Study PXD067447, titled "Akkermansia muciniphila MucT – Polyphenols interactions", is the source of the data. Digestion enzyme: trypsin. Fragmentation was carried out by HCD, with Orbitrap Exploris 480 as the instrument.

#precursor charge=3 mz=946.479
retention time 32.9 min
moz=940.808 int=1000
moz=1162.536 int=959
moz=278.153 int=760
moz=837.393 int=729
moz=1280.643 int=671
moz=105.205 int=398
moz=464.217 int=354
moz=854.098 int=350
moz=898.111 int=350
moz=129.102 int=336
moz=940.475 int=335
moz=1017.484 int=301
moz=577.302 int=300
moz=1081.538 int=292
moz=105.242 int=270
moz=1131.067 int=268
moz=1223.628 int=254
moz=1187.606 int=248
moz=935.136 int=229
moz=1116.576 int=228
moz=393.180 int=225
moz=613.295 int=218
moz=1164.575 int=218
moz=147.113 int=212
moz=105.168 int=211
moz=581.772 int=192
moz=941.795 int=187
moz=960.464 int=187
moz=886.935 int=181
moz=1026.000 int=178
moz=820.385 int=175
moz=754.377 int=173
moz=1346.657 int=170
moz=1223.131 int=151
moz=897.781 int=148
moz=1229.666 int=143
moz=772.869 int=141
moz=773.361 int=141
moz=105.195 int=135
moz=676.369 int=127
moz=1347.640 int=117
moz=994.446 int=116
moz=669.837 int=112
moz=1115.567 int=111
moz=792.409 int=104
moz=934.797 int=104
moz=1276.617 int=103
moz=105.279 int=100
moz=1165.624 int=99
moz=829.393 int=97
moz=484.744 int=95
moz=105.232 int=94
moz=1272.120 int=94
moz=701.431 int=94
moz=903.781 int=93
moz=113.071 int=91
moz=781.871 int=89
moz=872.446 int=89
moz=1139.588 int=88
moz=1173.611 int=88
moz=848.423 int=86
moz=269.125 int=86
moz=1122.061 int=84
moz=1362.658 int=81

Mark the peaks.
147.113 y1 +K; 278.153 y2 +M; 393.180 y3 +D; 464.217 y4 +A; 577.302 y5 +I; 676.369 y6 +V; 484.744 b8++; 613.295 b10++ +QE; 669.837 b11++ +L; 837.393 b14++ +GYD; 886.935 b15++ +V; 960.464 b16++ +F; 1017.484 b17++ +N; 1081.538 b18++ +K; 1131.067 b19++ +V; 1187.606 b20++ +I; 1223.131 b21++ +A; 1280.643 b22++ +D; 129.102 y1-H2O; 1122.061 b19-H2O++; 1272.120 b22-NH3++; 940.475 precursor-H2O+++; 940.808 precursor-NH3+++; 1223.628 b21++ isotope

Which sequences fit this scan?
1. FRGRENAHQELGYDVFNKVIADMK 0.99

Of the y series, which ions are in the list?
y1, y2, y3, y4, y5 and y6.

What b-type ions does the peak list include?
b8, b10, b11, b14, b15, b16, b17, b18, b19, b20, b21 and b22.

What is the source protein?
Translation initiation factor IF-3 (infC, B2UMJ5), residues 136 to 159.